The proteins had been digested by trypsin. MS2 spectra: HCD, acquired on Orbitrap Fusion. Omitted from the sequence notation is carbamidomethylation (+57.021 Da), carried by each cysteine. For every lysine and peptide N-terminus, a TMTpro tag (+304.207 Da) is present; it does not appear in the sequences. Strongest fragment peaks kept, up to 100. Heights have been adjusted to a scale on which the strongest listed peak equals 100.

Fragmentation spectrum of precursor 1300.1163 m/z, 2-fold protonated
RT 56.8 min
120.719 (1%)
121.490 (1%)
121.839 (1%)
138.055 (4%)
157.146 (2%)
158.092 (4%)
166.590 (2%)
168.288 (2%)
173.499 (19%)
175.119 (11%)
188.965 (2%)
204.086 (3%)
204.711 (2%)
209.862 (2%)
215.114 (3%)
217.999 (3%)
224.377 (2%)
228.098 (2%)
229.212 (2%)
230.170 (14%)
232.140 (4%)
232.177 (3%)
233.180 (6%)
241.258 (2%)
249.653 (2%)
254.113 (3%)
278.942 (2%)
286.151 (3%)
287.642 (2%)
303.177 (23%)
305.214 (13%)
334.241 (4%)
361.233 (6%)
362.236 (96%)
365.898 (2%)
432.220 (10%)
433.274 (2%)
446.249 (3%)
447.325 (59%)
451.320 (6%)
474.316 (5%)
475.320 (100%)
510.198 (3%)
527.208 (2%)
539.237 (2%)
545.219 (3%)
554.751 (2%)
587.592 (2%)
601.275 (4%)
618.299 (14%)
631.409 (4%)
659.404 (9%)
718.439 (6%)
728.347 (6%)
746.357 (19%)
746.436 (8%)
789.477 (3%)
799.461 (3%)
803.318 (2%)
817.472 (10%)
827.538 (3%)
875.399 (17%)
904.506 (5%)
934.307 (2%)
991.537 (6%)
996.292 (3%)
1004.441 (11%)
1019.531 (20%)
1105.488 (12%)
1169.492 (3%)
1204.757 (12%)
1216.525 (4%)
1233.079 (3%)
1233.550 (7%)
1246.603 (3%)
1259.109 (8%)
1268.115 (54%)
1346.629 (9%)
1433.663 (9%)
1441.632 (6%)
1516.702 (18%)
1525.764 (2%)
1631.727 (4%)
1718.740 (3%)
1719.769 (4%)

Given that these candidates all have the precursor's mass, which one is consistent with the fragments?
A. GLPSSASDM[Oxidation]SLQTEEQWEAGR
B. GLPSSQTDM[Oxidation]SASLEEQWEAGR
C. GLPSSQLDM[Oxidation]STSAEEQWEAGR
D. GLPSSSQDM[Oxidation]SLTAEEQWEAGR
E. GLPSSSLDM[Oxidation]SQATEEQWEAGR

Answer: A (GLPSSASDM[Oxidation]SLQTEEQWEAGR). The matched b and y ions number 19 for A, 12 for B, 12 for C, 12 for D and 13 for E.

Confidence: high
Assignments:
ion	m/z
y1-NH3	158.092
y1	175.119
y2-NH3	215.114
y2	232.140
y3-NH3	286.151
y3	303.177
tag ion	305.214
a1	334.241
b1	362.236
y4	432.220
a2	447.325
b2	475.320
internal-PSSASD	545.219
y5-NH3	601.275
y5	618.299
a4	631.409
b4	659.404
a5	718.439
y6-H2O	728.347
y6	746.357
b5	746.436
a6	789.477
b6-H2O	799.461
b6	817.472
y7	875.399
b7	904.506
a8	991.537
y8	1004.441
b8	1019.531
y9	1105.488
y10-NH3	1216.525
y10	1233.550
prec-CH4SO++	1268.115
y11	1346.629
y12	1433.663
y13-CH4SO	1516.702
y14-CH4SO	1631.727